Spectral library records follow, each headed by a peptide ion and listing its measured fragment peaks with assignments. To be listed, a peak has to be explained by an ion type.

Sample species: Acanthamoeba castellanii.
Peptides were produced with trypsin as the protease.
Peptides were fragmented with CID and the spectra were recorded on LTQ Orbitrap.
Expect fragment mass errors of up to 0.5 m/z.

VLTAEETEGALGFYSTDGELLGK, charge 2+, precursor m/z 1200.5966
616.41 / 9 = y6
731.45 / 20 = y7
832.63 / 12 = y8
855.49 / 12 = b8-H2O
873.55 / 8 = b8
913.54 / 8 = b9-NH3
919.53 / 31 = y9
930.61 / 29 = b9
983.70 / 16 = b10-H2O
984.56 / 9 = b10-H2O iso1
1001.70 / 52 = b10
1064.66 / 8 = y10-H2O
1082.70 / 61 = y10
1096.71 / 16 = b11-H2O
1114.55 / 16 = b11
1171.69 / 30 = b12
1229.85 / 23 = y11
1286.92 / 100 = y12
1300.57 / 9 = b13-H2O
1318.71 / 39 = b13
1400.00 / 42 = y13
1481.91 / 15 = b14
1482.83 / 15 = b14 iso1
1527.86 / 20 = y15
1758.13 / 13 = y17
1785.02 / 15 = b17
1785.94 / 18 = b17 iso1
1869.06 / 14 = y18-H2O
1971.20 / 12 = b19
Match probability: 99%

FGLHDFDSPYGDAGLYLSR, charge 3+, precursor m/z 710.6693
375.20 / 22 = y3
508.91 / 25 = b9^2
538.38 / 100 = y4
539.31 / 20 = y4 iso1
590.46 / 35 = b10^2
606.39 / 39 = y11^2
676.29 / 35 = b12^2
740.60 / 82 = b14^2
779.47 / 28 = y7
797.13 / 72 = b15^2
878.81 / 32 = b16^2
894.58 / 12 = y8
919.45 / 24 = b8
935.18 / 60 = b17^2
951.60 / 23 = y9
978.40 / 18 = b18^2
Match probability: 99%

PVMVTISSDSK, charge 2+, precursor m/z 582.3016
169.23 / 9 = a2
196.97 / 16 = b2
328.19 / 7 = b3
427.35 / 14 = b4
436.23 / 7 = y4
523.06 / 20 = y5
573.05 / 87 = parent-H2O^2
623.46 / 14 = b6-H2O
636.52 / 14 = y6
737.36 / 50 = y7
738.49 / 21 = y7 iso1
836.48 / 28 = y8
837.62 / 16 = y8 iso1
930.49 / 9 = b9
967.69 / 100 = y9
968.62 / 52 = y9 iso1
Match probability: 99%

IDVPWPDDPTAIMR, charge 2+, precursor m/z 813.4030
508.38 / 4 = y9^2
583.49 / 7 = a5
593.49 / 4 = b5-H2O
611.45 / 8 = b5
612.25 / 2 = b5 iso1
650.03 / 100 = y11^2
688.53 / 8 = y6
699.67 / 9 = y12^2
803.57 / 2 = y7
918.63 / 2 = y8
919.62 / 1 = y8 iso1
1015.66 / 48 = y9
1016.61 / 19 = y9 iso1
1207.86 / 3 = b11
1298.88 / 4 = y11
1299.95 / 4 = y11 iso1
1320.76 / 2 = b12
Match probability: 99%

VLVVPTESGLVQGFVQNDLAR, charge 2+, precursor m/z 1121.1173
474.33 / 9 = y4
588.22 / 4 = y5
680.53 / 4 = y12^2
716.43 / 13 = y6
815.55 / 7 = y7
882.55 / 3 = b9
907.26 / 13 = y17-H2O^2
916.44 / 100 = y17^2
995.75 / 9 = b10
1019.54 / 22 = y9
1020.65 / 16 = y9 iso1
1094.76 / 13 = b11
1130.62 / 7 = y10-NH3
1131.71 / 6 = y10-NH3 iso1
1147.62 / 16 = y10
1148.65 / 12 = y10 iso1
1222.78 / 8 = b12
1246.70 / 8 = y11
1416.81 / 8 = y13
1508.92 / 3 = b15-NH3
1831.01 / 18 = y17
Match probability: 99%